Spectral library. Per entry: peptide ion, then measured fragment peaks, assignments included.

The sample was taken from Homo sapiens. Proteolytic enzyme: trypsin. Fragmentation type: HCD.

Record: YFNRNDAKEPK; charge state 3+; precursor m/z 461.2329
101.071 | 3%; 110.071 | 10%; 119.049 | 7%; 120.081 | 14% immonium F; 129.102 | 40% y1-H2O; 130.086 | 11% y1-NH3; 132.077 | 8%; 136.076 | 100% immonium Y; 147.044 | 4%; 147.113 | 19% y1
185.165 | 43%; 213.159 | 9%; 226.082 | 4%; 226.155 | 16% y2-H2O; 243.108 | 8%; 244.165 | 57% y2; 248.160 | 8%; 283.143 | 25% a2; 286.673 | 11% y5^2; 300.130 | 4%
311.138 | 3% b2; 355.197 | 11% y3-H2O; 399.709 | 5%; 405.685 | 3%; 428.757 | 3%; 447.256 | 7%; 455.554 | 3% p-NH3^3; 463.736 | 7%; 488.232 | 3%; 500.219 | 5% internal NRND
501.301 | 3% y4; 518.761 | 5%; 519.257 | 10%; 527.277 | 4% y9-H2O^2; 527.768 | 8% y9-NH3^2; 532.759 | 6%; 536.280 | 27% y9^2; 545.771 | 4%; 560.759 | 6% b9-H2O^2; 562.282 | 7%
567.270 | 6%; 567.765 | 6%; 569.767 | 14% b9^2; 572.339 | 3% y5; 576.276 | 7%; 584.788 | 18%; 590.270 | 4%; 600.809 | 5% y10-H2O^2; 601.304 | 8% y10-NH3^2; 609.814 | 40% y10^2
634.323 | 8%; 647.289 | 7%; 661.351 | 7%; 699.357 | 5%; 793.333 | 4%; 798.409 | 9%; 810.354 | 18% b6; 828.395 | 9%; 846.416 | 6%; 881.388 | 6% b7
926.465 | 11%; 957.451 | 4%; 958.439 | 4%; 975.461 | 13%
How sure: confident, 99%

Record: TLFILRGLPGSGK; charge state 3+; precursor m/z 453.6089
101.071 | 9%; 120.081 | 15% immonium F; 129.102 | 11% y1-H2O; 130.086 | 6% y1-NH3; 142.122 | 3%; 143.118 | 5%; 147.112 | 9% y1; 166.086 | 3% y4-NH3^2; 169.133 | 2%; 186.123 | 4% y2-H2O
187.108 | 2% y2-NH3; 187.144 | 100% a2; 204.134 | 11% y2; 215.139 | 16% b2; 223.123 | 2% y5^2; 233.164 | 10% internal LF-CO; 242.113 | 1% internal PGS; 261.159 | 4% internal LF; 273.156 | 2% y3-H2O; 291.165 | 5% y3
299.134 | 1% internal PGSG; 317.145 | 1%; 336.730 | 2%; 348.187 | 3% y4; 427.230 | 4% y5-H2O; 442.768 | 6% y9^2; 445.239 | 18% y5; 499.310 | 13% y10^2; 530.343 | 2% internal FILR; 553.382 | 2%
554.832 | 2%; 563.838 | 3% y11-H2O^2; 572.844 | 71% y11^2; 587.366 | 2%; 615.347 | 2% y7; 629.386 | 6% y12^2; 672.454 | 9%; 700.449 | 14%; 813.535 | 1%; 826.532 | 1%
851.510 | 1%; 854.522 | 4%; 867.505 | 2% y9-NH3; 884.528 | 5% y9; 913.559 | 4%; 923.549 | 1%; 941.554 | 4%; 970.579 | 2%; 997.615 | 2% y10; 998.577 | 6%
1016.589 | 4%
How sure: confident, 99%

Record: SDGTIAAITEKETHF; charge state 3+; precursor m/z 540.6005
102.055 | 9% immonium E; 110.071 | 34% immonium H; 115.050 | 29%; 120.081 | 51% immonium F; 129.102 | 40%; 130.086 | 9%; 131.081 | 28% internal GT-CO; 136.076 | 29%; 147.112 | 13%; 157.061 | 100%
157.133 | 26% internal IA-CO; 159.077 | 8% internal GT; 166.086 | 11% y1; 169.133 | 23%; 175.071 | 64% a2; 177.103 | 11%; 185.128 | 28% internal IA; 187.144 | 15% internal TI-CO; 197.128 | 18% internal TI-H2O; 203.066 | 84% b2
211.144 | 10%; 215.139 | 12% internal TI; 228.098 | 9%; 235.107 | 13%; 242.077 | 9% b3-H2O; 254.150 | 25%; 256.165 | 24% internal IAA; 260.086 | 16% b3; 272.157 | 13%; 274.103 | 9% internal DGT
279.134 | 8%; 291.165 | 10%; 297.118 | 15%; 303.144 | 25% y2; 315.129 | 20%; 325.114 | 19%; 343.124 | 22% b4-H2O; 357.213 | 9% internal TIAA; 361.135 | 11% b4; 396.225 | 15%
404.192 | 17% y3; 414.234 | 10%; 446.212 | 13% y7^2; 502.756 | 18% y8^2; 526.308 | 22%; 528.931 | 8%; 533.235 | 13% y4; 538.272 | 31% y9^2; 562.281 | 8%; 573.793 | 65% y10^2
608.834 | 17%; 621.824 | 9% y11-NH3^2; 630.334 | 20% y11^2; 649.314 | 11%; 661.330 | 17% y5; 709.368 | 25% y13^2; 720.349 | 12%; 726.336 | 11%; 790.366 | 18% y6; 891.418 | 71% y7
1004.497 | 32% y8; 1075.537 | 34% y9; 1146.583 | 27% y10; 1147.562 | 12%
How sure: confident, 99%

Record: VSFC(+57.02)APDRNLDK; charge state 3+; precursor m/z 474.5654
101.071 | 20%; 102.055 | 18%; 110.072 | 26%; 115.086 | 8%; 120.081 | 75% immonium F; 129.066 | 10%; 129.102 | 100% y1-H2O; 130.050 | 8%; 130.086 | 50% y1-NH3; 131.082 | 8%
133.043 | 16% immonium C(cam); 136.075 | 40%; 141.102 | 8%; 143.118 | 16%; 147.113 | 56% y1; 155.081 | 13%; 157.134 | 14%; 159.076 | 9%; 159.113 | 20% a2; 173.128 | 12%
178.053 | 8%; 185.129 | 12%; 187.108 | 14% b2; 201.123 | 13%; 204.135 | 16%; 207.113 | 20%; 217.133 | 9%; 226.119 | 9%; 231.096 | 9%; 262.140 | 8% y2
309.156 | 11%; 327.166 | 21%; 341.219 | 14%; 355.162 | 19%; 398.250 | 15%; 415.278 | 8%; 419.747 | 10%; 469.261 | 36%; 495.292 | 52%; 496.775 | 12%
503.791 | 26%; 526.307 | 14%; 544.759 | 15% y9^2; 545.271 | 14%; 553.795 | 48%; 559.621 | 16%; 568.950 | 10%; 596.345 | 29%; 610.338 | 11%; 616.337 | 8%
618.297 | 15% y10^2; 624.849 | 17%; 630.332 | 10%; 638.849 | 54%; 644.332 | 10%; 647.356 | 11%; 647.854 | 34%; 661.811 | 43% y11^2; 673.366 | 8%; 711.343 | 8% p^2
750.423 | 10%; 857.443 | 25% y7; 897.483 | 12%; 928.487 | 9% y8
How sure: confident, 99%

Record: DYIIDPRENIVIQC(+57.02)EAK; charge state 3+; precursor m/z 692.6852
101.071 | 7% immonium Q; 102.055 | 4% immonium E; 110.072 | 7%; 120.081 | 17%; 129.066 | 4%; 129.102 | 17% y1-H2O; 130.086 | 7% y1-NH3; 136.076 | 18% immonium Y; 147.077 | 3%; 147.113 | 11% y1
159.092 | 4%; 169.133 | 3%; 173.129 | 4%; 182.081 | 5%; 183.149 | 4%; 187.108 | 4%; 197.128 | 3%; 199.180 | 4%; 201.123 | 6% y2-NH3; 211.144 | 4%
218.150 | 5% y2; 226.155 | 3%; 235.106 | 3%; 240.097 | 4%; 242.150 | 4% internal IQ; 251.102 | 42% a2; 279.097 | 24% b2; 392.182 | 6% b3; 442.303 | 6%; 507.221 | 3% y4
536.241 | 3%; 549.781 | 4%; 607.297 | 5%; 612.341 | 4%; 612.585 | 4%; 612.834 | 4%; 635.278 | 4% y5; 672.390 | 4%; 676.644 | 13%; 676.894 | 25%
686.820 | 5%; 688.639 | 4%; 709.403 | 4% internal PRENIV; 720.368 | 4% y12-NH3^2; 728.882 | 100% y12^2; 739.400 | 4%; 743.366 | 3%; 748.364 | 7% y6; 756.654 | 3%; 756.905 | 5%
765.522 | 6%; 784.014 | 5%; 784.351 | 9%; 786.387 | 3% y13^2; 822.487 | 4%; 842.937 | 10% y14^2; 847.435 | 4% y7; 865.417 | 4%; 872.995 | 4%; 874.489 | 3%
899.479 | 11% y15^2; 937.488 | 3%; 1036.512 | 7%; 1239.604 | 3%
How sure: confident, 99%